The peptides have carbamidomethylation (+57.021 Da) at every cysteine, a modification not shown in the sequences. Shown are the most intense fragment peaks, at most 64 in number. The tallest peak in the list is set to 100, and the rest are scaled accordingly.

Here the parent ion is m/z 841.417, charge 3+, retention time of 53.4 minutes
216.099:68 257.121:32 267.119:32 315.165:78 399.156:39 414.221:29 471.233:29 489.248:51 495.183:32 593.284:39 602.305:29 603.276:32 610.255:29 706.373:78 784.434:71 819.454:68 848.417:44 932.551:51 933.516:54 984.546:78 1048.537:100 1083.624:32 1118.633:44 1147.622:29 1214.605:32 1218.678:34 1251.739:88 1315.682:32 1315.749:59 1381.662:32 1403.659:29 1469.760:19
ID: SQVFSTAEDNQPAVSIM[Oxidation]VLQGER
Confidence: 0.90
PTMs: oxidation on M17; Formula: C106H172N30O39S; Calculated monoisotopic mass: 2521.2119 Da; Matched intensity: 34%; Bond coverage: 7 of 22; Taxon: Helicobacter pylori; Precursor neutral mass: 2521.229 Da
Explained peaks:
- y9, 1048.54
- b3, 315.17
- y9-CH4SO, 984.55
- b2, 216.10
- y4, 489.25
- y7, 848.42
- y12, 1315.68
- y10, 1147.62
- y4-H2O, 471.23

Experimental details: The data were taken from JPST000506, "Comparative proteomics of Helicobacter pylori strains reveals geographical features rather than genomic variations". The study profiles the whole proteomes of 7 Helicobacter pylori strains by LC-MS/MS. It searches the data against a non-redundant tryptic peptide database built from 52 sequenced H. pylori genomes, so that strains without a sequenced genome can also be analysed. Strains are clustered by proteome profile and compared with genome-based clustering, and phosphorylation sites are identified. Sample conditions: organism: Helicobacter pylori. Enzyme: trypsin.